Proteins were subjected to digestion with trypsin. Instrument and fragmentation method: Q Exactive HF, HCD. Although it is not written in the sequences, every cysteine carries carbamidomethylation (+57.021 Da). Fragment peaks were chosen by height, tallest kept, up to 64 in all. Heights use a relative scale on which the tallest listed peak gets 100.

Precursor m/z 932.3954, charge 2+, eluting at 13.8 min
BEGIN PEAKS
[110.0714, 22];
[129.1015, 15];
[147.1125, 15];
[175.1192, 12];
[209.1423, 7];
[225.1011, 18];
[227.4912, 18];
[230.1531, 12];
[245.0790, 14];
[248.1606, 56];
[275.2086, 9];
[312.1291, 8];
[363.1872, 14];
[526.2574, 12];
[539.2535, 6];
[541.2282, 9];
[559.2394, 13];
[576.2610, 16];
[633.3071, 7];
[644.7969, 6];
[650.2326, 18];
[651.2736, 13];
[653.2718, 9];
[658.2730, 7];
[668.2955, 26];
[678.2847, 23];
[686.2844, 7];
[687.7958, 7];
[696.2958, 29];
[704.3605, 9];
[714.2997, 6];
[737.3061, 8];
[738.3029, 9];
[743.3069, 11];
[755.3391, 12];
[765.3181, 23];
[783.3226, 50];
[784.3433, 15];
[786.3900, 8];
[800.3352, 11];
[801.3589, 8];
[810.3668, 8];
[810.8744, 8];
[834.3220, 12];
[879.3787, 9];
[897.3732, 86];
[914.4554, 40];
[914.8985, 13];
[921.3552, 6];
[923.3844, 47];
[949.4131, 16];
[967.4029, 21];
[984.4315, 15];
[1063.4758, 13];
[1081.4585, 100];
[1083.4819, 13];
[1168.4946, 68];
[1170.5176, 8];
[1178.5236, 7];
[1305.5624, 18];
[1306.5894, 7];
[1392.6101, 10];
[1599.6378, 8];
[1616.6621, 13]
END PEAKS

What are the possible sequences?
EDLNSHSPSPGGCYDTK (confident, 99%)

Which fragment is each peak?
110.0714 is immonium H, 129.1015 is y1-H2O, 147.1125 is y1, 230.1531 is y2-H2O, 245.0790 is b2, 248.1606 is y2, 312.1291 is SHS internal, 363.1872 is y3, 526.2574 is y4, 541.2282 is y10²⁺, 559.2394 is b5, 653.2718 is y12²⁺, 678.2847 is b6-H2O, 686.2844 is y5, 687.7958 is y13-H2O²⁺, 696.2958 is b6, 743.3069 is y6, 765.3181 is b7-H2O, 783.3226 is b7, 800.3352 is y7, 801.3589 is y15-H2O²⁺, 810.3668 is y15²⁺, 810.8744 is y15²⁺ iso1, 879.3787 is y8-H2O, 897.3732 is y8, 923.3844 is p-H2O²⁺, 949.4131 is b9-H2O, 967.4029 is b9, 1081.4585 is y10, 1168.4946 is y11, 1178.5236 is b12, 1305.5624 is y12, 1392.6101 is y13

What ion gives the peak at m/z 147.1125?
It is y1 at m/z 147.1125: the last residue (K), charge 1+.